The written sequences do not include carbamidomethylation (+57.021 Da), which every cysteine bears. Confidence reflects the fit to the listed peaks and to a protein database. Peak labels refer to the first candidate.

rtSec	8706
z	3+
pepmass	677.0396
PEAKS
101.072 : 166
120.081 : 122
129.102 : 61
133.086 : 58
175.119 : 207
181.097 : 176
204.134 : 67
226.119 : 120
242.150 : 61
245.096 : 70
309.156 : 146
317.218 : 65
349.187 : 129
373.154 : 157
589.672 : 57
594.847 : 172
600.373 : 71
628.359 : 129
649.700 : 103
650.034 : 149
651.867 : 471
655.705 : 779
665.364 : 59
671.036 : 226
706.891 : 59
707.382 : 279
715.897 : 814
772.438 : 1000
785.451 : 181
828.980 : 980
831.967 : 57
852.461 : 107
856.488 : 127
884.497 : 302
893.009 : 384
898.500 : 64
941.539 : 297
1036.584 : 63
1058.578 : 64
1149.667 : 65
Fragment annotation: 175.12 [y(1)+], 594.85 [y(10)++], 651.87 [y(11)++], 715.90 [y(12)++], 772.44 [y(13)++], 828.98 [y(14)++], 893.01 [y(15)++], 941.54 [y(16)++], 245.10 [b(2)+], 373.15 [b(3)+], 1058.58 [y(9)-NH3+], 706.89 [y(12)-H2O++], 707.38 [y(12)-NH3++], 884.50 [y(15)-NH3++], 181.10 [b(2)-CH4SO+], 309.16 [b(3)-CH4SO+], 655.71 [precursor-CH4SO+++], 671.04 [precursor-H2O+++], 226.12 [int. PQ], 242.15 [int. QL], 101.07 [immonium Q], 120.08 [immonium F]
Putative peptide: M(ox)PQLLQNINGIIEAFRR
Probability correct: 99%
PTMs: oxidation on M1; Theoretical neutral mass: 2028.0939 Da; Precursor mass error: +1.5 ppm; Intensity explained: 81%; Bond coverage: 8 of 16; Protein match: Cornulin (CRNN, Q9UBG3); Measured neutral mass: 2028.097 Da; Order not fixed by the main ion series: I8-R16

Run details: Species sampled: Homo sapiens. Recorded for this sample: material: stimulated saliva; extract: LysC and trypsin digest; method: nano-LC C18 reversed phase, Q Exactive HF, top12 DDA HCD. Proteolysis: trypsin. Acquired with HCD fragmentation.